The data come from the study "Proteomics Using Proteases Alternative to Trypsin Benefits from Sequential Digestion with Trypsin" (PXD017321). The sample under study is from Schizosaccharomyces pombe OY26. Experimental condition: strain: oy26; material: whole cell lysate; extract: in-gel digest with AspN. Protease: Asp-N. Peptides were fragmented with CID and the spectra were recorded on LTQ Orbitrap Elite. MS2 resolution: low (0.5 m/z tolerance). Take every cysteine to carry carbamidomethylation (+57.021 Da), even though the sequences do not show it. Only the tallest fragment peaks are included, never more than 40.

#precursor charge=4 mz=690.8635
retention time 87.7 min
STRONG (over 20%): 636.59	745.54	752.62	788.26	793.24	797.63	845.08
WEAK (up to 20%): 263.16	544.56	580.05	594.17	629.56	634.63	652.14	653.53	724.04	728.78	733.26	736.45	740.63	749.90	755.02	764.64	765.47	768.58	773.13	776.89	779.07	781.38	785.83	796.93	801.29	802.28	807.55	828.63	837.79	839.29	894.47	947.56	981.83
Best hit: DILQQRGYLVAMTGDGVNDAPSLKKA - 90%
Calculated mass: 2759.4276 Da
Matched intensity: 40%
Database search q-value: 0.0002
Measured neutral mass: 2759.425 Da
Explained peaks: 544.56: b9 2+ | 629.56: b11 2+ | 636.59: y13 2+ | 745.54: b13 2+ | 752.62: y15 2+ | 764.64: y22 3+ | 779.07: y16-H2O 2+ | 788.26: y16 2+ | 837.79: y17 2+ | 845.08: y24 3+ | 894.47: y18 2+